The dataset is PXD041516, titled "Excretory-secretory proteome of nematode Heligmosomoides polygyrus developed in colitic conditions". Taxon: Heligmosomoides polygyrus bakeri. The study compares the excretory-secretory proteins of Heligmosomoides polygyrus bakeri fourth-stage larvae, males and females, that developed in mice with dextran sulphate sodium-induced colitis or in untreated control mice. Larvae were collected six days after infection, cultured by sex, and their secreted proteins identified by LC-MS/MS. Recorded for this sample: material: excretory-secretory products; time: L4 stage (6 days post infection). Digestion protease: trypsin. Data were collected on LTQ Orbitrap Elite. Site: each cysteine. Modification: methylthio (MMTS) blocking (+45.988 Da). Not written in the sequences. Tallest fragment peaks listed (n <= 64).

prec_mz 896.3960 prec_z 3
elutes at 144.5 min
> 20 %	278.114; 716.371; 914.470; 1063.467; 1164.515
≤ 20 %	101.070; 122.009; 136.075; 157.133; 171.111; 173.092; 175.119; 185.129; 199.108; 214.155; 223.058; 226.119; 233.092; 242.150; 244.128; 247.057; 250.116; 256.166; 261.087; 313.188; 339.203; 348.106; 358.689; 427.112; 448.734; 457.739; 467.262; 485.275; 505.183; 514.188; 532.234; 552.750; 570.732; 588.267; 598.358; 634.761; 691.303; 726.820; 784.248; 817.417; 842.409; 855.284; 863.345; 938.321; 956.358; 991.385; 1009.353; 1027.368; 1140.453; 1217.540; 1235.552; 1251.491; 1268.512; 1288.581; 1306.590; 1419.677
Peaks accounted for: 101.07 -> Imm-Q, 136.08 -> Imm-Y, 157.13 -> int. AI-CO, 173.09 -> int. AT, 175.12 -> y1, 185.13 -> int. AI, 199.11 -> int. PT, 214.16 -> int. IQ-CO, 226.12 -> int. ATA-H2O, 242.15 -> int. IQ, 244.13 -> int. ATA, 247.06 -> int. CP, 250.12 -> a2, 256.17 -> int. LAA, 261.09 -> b2-NH3, 278.11 -> b2, 313.19 -> int. AIQ, 348.11 -> int. TCP, 358.69 -> y7^2+, 427.11 -> b3, 448.73 -> y9-H2O^2+, 457.74 -> y9^2+, 532.23 -> y10^2+, 716.37 -> y7, 784.25 -> b6, 817.42 -> y8, 855.28 -> b7, 914.47 -> y9, 938.32 -> b8-H2O, 1009.35 -> b9-H2O, 1027.37 -> b9, 1063.47 -> y10, 1140.45 -> b10, 1164.52 -> y11, 1217.54 -> y12-H2O, 1235.55 -> y12, 1251.49 -> b11-NH3, 1268.51 -> b11, 1288.58 -> y13-H2O, 1306.59 -> y13, 1419.68 -> y14
Peptide matches:
1. YNCPMEATAIQLAATCPTPSTQAGR 99%
Calculated monoisotopic mass: 2686.1682 Da
Mass error: -0.7 ppm
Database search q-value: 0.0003